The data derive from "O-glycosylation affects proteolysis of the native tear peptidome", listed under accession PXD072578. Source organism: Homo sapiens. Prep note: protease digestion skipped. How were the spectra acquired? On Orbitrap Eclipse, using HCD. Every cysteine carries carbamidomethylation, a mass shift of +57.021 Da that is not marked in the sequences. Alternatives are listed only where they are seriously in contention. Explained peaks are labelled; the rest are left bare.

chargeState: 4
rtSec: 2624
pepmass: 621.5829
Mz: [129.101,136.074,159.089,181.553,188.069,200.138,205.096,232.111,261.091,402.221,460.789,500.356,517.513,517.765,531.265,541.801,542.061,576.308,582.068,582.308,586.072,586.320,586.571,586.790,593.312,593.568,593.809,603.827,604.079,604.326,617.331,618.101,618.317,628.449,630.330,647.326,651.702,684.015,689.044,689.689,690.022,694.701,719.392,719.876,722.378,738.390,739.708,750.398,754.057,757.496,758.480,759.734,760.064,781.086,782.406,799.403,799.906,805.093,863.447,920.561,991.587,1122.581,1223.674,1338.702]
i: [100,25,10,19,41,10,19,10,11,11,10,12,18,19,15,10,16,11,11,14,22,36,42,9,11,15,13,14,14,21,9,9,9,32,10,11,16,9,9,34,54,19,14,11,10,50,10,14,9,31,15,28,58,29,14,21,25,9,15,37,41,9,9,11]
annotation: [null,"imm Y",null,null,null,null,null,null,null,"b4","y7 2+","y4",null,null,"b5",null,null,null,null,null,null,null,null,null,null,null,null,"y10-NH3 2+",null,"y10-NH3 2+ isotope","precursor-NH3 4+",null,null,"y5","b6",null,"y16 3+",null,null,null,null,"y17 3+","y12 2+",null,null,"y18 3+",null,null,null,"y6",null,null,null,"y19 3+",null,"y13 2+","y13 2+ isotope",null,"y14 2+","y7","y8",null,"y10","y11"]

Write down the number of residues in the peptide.
Number of residues: 21.

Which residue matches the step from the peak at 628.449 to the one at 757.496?
The observed gap, 129.047, agrees with the residue mass of glutamate (E), 129.043.

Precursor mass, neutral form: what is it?
Subtract 1.00728 from the m/z and multiply the result by 4: 2482.302 Da.

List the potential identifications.
AAKMEVKKCVDTMAYEKRVLI
Conf.: almost certain

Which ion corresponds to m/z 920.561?
The signal at m/z 920.561 corresponds to y7, namely the last 7 residues (YEKRVLI), charge 1+.

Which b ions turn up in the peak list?
b4, b5 and b6.

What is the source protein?
Secretoglobin family 1D member 1 (SCGB1D1, O95968), residues 57 to 77.